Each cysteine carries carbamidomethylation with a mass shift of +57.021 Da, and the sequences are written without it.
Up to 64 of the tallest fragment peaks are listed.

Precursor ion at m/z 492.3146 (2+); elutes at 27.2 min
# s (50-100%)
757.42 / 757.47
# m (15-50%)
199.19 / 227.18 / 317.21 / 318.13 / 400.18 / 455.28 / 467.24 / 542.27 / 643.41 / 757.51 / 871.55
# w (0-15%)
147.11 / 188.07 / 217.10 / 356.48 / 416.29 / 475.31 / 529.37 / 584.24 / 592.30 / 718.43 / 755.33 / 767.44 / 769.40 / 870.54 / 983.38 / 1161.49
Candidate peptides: {"LLNNLVGLK": "almost certain, 99%"}
Mods: none | Molecular formula: C45H82N12O12 | Precursor mass error: -2.9 ppm | Matched intensity: 43% | Bonds covered: 7 of 8 | Order not fixed by the main ion series: G7-L8
Interpreted peaks: 757.47: y7 | 227.18: b2 | 199.19: a2 | 317.21: y3 | 643.41: y6 | 416.29: y4 | 529.37: y5 | 147.11: y1 | 870.54: y8

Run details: Organism(s): Opisthorchis viverrini. The study characterises the proteome of purified 120k extracellular vesicles secreted by adult Opisthorchis viverrini liver flukes. The vesicles were split by sequential extraction into surface peptides released by trypsin shaving, intravesicular cargo proteins and membrane proteins. Cargo and membrane proteins were each run on a gel and cut into five slices. Sample conditions: material: 120k extracellular vesicles from adult worm excretory/secretory products; medium: RPMI 1640 with 1% glucose; extract: intravesicular cargo proteins (sonication release); fraction: gel slice 4. Cleavage enzyme: trypsin. The data come from TripleTOF 6600.